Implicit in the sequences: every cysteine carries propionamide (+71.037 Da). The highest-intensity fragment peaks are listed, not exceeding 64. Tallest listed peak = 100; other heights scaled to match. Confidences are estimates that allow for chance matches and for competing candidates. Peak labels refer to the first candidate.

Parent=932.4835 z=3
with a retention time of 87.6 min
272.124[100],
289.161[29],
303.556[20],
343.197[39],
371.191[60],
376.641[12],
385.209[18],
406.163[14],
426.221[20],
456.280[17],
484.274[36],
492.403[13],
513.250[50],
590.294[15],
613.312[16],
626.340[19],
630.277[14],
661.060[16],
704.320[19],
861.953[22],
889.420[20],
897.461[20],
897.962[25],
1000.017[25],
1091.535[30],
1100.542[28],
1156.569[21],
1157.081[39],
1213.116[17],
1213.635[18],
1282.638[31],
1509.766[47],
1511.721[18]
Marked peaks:
272.124 b_3
371.191 b_4
513.250 y_5
1509.766 y_14
343.197 a_4
484.274 b_5
1282.638 y_12
1091.535 y_20-17^2
289.161 y_3
897.962 y_17^2 M+1
861.953 y_16^2
1156.569 y_21^2
897.461 y_17^2
426.221 y_4
889.420 b_8
626.340 y_6
456.280 a_5
1213.116 y_22^2
406.163 internal IEM[Dioxidation]
Best hit: GVDVIIEM[Dioxidation]LANVNLSNDLNLLSHGGR
Confidence: 0.40
Precursor neutral mass: 2794.429 Da

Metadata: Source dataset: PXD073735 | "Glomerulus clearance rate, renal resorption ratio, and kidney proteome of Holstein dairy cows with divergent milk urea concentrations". This one is from Bos taurus. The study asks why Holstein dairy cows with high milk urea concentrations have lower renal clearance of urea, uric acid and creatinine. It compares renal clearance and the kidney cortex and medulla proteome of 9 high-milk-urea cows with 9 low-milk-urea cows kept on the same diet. Sample details: strain: German Holstein; material: kidney cortex and medulla; medium: total mixed ration, 15% crude protein. The peptides result from digestion with trypsin. Mass spectrometer: Q Exactive HF.